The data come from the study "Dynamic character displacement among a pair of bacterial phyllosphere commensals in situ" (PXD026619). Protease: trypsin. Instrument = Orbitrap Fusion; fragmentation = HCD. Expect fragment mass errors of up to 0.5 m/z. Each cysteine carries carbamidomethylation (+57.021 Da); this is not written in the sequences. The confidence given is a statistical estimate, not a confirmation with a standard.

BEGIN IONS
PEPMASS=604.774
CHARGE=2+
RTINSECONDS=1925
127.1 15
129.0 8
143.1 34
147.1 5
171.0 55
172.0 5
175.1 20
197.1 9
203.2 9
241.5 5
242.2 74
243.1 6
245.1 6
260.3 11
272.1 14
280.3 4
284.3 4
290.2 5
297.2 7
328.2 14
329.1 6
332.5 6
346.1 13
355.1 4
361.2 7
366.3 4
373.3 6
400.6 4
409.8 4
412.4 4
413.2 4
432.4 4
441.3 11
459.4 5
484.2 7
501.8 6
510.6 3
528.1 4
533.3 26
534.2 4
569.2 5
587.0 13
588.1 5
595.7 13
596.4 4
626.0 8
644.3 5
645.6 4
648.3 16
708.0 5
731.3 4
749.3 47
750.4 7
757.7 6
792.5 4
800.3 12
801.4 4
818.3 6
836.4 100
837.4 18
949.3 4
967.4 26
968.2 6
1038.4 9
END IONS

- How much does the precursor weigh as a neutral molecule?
  Applying (m/z − 1.00728) × 2 yields 1207.533 Da.

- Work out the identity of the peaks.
  836.4 y7; 242.2 b3; 171.0 b2; 749.3 y6; 143.1 a2; 967.4 y8; 533.3 y4; 175.1 y1; 837.4 y7 M+1; 648.3 y5; 272.1 y2; 595.7 p-H2O²⁺; 1038.4 y9; 484.2 y8²⁺; 750.4 y6 M+1; 968.2 y8 M+1; 731.3 y6-H2O; 949.3 y8-H2O; 534.2 y4 M+1

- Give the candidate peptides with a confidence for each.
  GLAMSTDCTPR - high, 99%